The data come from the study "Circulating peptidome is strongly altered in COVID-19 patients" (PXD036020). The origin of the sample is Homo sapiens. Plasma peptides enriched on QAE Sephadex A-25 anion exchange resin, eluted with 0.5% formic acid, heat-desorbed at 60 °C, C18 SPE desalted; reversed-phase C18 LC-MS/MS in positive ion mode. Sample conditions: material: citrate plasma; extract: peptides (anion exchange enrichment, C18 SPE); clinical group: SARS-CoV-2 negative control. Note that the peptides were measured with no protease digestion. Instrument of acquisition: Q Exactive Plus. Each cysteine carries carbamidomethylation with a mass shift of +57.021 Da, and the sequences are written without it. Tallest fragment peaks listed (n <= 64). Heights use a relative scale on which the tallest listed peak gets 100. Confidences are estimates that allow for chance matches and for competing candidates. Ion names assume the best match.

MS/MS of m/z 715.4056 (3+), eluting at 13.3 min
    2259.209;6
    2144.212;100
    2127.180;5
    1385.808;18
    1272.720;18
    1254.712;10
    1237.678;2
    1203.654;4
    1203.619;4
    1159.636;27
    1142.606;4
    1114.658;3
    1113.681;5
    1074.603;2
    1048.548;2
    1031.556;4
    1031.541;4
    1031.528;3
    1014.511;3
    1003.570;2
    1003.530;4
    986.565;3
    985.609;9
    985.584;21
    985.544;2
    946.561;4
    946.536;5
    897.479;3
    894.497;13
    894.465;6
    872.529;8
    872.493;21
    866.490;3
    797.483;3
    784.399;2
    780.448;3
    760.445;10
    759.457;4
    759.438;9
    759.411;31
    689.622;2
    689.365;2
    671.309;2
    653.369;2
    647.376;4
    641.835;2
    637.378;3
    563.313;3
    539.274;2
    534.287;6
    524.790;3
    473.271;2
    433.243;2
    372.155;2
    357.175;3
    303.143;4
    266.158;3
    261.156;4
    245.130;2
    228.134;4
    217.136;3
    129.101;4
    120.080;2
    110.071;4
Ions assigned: immonium H 110.071, immonium F 120.080, b3++ 217.136, y4-NH3++ 245.130, b2-NH3 303.143, y7 759.411, b6 780.448, a7 866.490, y8 872.493, b7 894.497, y9 985.584, b8-NH3 1014.511, b8 1031.541, y10 1113.681, b9-NH3 1142.606, b9 1159.636, b10-H2O 1254.712, b10 1272.720, b11 1385.808, precursor 2144.212
Assignment: YRIFTVNHKLLPVGRTVM
How sure: probable, 90%
Modified residues: none
Molecular formula: C99H162N28O23S
Calculated monoisotopic mass: 2143.2088 Da
Error: -6.5 ppm
Matched intensity: 64%
Precursor neutral mass: 2143.195 Da
Residues whose order the peaks leave open: Y1-I3, F4-V6, P12-M18